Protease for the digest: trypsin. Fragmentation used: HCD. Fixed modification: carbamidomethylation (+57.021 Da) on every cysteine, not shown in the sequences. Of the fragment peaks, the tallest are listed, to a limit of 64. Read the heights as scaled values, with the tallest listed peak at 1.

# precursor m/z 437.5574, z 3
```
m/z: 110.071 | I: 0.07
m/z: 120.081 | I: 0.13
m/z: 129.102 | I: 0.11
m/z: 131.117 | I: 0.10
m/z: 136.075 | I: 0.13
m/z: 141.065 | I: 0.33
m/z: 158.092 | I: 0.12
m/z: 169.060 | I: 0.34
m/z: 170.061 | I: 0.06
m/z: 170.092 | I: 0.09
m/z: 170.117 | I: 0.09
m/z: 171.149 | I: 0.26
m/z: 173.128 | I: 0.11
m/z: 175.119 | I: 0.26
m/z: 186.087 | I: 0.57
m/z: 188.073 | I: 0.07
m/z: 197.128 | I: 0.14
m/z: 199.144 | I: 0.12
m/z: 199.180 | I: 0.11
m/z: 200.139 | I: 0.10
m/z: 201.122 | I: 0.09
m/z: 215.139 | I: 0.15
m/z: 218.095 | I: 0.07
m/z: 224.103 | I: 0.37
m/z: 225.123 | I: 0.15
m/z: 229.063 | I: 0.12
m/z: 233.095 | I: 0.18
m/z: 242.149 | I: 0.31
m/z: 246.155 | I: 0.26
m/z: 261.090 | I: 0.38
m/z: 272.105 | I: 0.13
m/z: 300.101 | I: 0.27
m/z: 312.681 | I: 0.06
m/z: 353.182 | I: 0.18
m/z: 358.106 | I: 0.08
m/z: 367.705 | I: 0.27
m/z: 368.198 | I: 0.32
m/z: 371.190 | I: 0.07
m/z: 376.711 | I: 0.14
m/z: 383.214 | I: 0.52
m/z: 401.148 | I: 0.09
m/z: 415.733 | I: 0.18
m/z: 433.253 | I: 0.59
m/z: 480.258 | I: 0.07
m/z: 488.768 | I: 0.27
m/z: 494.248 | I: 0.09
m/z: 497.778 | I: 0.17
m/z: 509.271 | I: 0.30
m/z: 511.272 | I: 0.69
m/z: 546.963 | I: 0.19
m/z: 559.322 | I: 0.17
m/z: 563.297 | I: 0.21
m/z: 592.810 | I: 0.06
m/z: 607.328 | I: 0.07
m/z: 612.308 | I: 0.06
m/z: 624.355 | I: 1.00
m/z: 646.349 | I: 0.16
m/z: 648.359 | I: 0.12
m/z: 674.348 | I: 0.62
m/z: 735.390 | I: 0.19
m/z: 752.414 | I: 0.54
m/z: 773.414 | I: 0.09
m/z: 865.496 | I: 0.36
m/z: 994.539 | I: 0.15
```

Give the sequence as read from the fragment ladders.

The precursor ion (m/z 437.5574, charge 3+) has a neutral mass of 1309.650 Da.

The y series is read from the C-terminus and starts from water plus a proton (19.018):
y1 175.119: +156.101 = R
y2 246.155: +71.036 = A
y3 383.214: +137.059 = H
y4 511.272: +128.058 = Q
y5 624.355: +113.083 = L/I
y6 752.414: +128.059 = Q
y7 865.496: +113.082 = L/I
y8 994.539: +129.043 = E
Going from the last y ion to the whole peptide (MH+): 316.12 = a mass that would fit C(+57.02) + R

That gives [gap 316.12]ELQLQHAR; these steps do not settle the rest. L = Leu or Ile.

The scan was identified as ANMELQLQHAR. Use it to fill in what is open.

ANM weighs 316.121, for the gap of 316.12.
Whole peptide: calculated 1309.656 Da, measured 1309.650.

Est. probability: 99%
Ion assignments: 110.071 = immonium H | 158.092 = a2 | 169.060 = b2-17 | 175.119 = y1 | 186.087 = b2 | 233.095 = internal ME-28 | 242.149 = internal LQ | 246.155 = y2 | 261.090 = internal ME | 300.101 = b3-17 | 312.681 = y5^2 | 353.182 = internal ELQ-18 | 368.198 = y6-17^2 | 371.190 = internal ELQ | 376.711 = y6^2 | 383.214 = y3 | 433.253 = y7^2 | 488.768 = y8-18^2 | 494.248 = y4-17 | 497.778 = y8^2 | 511.272 = y4 | 563.297 = y9^2 | 607.328 = y5-17 | 624.355 = y5 | 735.390 = y6-17 | 752.414 = y6 | 865.496 = y7 | 994.539 = y8